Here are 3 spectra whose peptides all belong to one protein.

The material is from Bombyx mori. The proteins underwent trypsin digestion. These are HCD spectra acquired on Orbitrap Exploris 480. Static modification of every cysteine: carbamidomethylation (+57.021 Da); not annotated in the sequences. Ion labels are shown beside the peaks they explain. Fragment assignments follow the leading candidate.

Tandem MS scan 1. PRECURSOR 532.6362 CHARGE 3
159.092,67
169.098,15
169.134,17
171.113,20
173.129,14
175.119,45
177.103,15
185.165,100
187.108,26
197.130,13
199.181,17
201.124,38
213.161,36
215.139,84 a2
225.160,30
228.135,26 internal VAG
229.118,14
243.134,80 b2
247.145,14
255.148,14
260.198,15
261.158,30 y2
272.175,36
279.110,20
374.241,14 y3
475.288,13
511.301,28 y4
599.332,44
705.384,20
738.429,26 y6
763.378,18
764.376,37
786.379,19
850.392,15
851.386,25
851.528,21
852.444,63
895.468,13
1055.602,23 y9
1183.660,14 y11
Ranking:
1) IEVAGAGFLNIHLNK: 0.99

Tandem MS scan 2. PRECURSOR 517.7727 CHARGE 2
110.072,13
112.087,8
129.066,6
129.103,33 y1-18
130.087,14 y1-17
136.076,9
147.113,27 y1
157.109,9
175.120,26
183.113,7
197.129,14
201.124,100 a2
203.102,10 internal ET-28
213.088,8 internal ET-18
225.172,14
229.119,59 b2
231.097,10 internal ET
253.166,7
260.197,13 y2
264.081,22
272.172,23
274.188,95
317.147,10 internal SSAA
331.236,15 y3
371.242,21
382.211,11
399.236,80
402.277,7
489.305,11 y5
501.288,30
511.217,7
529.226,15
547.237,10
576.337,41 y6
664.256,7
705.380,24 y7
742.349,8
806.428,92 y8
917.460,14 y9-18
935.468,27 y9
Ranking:
1) VETESSAAIK: 0.99

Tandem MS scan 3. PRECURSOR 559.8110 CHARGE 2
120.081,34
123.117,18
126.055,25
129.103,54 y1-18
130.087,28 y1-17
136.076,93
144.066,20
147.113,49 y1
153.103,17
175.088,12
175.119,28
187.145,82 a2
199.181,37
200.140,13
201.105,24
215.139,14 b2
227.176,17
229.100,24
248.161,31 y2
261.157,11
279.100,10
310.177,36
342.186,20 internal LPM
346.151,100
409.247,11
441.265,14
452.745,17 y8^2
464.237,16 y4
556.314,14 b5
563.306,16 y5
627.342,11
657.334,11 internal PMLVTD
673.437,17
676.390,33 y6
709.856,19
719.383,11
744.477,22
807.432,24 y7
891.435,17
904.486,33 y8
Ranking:
1) TLPMLVTDTK: 0.99

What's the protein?
Probable arginine--tRNA ligase, cytoplasmic (101737924, A0A8R1WK71).

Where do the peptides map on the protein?
VETESSAAIK (66-75), TLPMLVTDTK (82-91), IEVAGAGFLNIHLNK (178-192).

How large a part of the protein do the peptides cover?
35 of 683 amino acid residues (5%).